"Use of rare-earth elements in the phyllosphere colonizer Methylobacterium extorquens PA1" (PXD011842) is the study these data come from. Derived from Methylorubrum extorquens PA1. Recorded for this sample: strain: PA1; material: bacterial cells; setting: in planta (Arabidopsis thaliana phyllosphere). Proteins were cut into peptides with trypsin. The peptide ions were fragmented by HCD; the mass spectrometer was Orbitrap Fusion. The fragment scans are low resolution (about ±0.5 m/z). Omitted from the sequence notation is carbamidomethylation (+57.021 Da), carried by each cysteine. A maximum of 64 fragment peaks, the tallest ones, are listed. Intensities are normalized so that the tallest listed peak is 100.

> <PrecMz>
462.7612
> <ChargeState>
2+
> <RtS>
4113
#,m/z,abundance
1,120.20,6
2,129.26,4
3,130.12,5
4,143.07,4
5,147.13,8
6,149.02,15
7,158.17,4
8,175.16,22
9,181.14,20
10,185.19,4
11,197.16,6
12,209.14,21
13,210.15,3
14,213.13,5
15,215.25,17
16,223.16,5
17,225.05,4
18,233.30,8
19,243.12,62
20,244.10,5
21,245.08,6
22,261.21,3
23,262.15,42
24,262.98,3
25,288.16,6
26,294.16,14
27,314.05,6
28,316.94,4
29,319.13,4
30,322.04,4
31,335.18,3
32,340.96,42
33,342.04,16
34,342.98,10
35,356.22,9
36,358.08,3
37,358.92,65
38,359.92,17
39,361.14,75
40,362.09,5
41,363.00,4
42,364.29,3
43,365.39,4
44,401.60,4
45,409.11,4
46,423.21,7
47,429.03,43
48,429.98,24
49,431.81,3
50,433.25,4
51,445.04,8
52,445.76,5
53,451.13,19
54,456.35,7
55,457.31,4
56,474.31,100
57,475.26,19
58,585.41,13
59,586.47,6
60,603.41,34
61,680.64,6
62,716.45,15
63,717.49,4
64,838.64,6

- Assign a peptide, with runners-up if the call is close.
  #1 [Gln->pyro-Glu]-QPLEIVSR 99%

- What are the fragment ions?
  175.16: y1+
262.15: y2+
361.14: y3+
474.31: y4+
603.41: y5+
716.45: y6+
358.92: y6++
209.14: b2+
451.13: b4+
158.17: y1-NH3+
245.08: y2-NH3+
456.35: y4-H2O+
585.41: y5-H2O+
433.25: b4-H2O+
181.14: a2+
294.16: a3+
423.21: a4+
362.09: y3+ isotope
475.26: y4+ isotope
586.47: y5-H2O+ isotope
717.49: y6+ isotope

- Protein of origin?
  Small ribosomal subunit protein uS9 (rpsI, A9W606), residues 81 to 88.

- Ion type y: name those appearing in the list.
  y1, y2, y3, y4, y5 and y6.

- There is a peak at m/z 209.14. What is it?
  m/z 209.14 represents b2+, namely the first 2 residues (QP), charge 1+.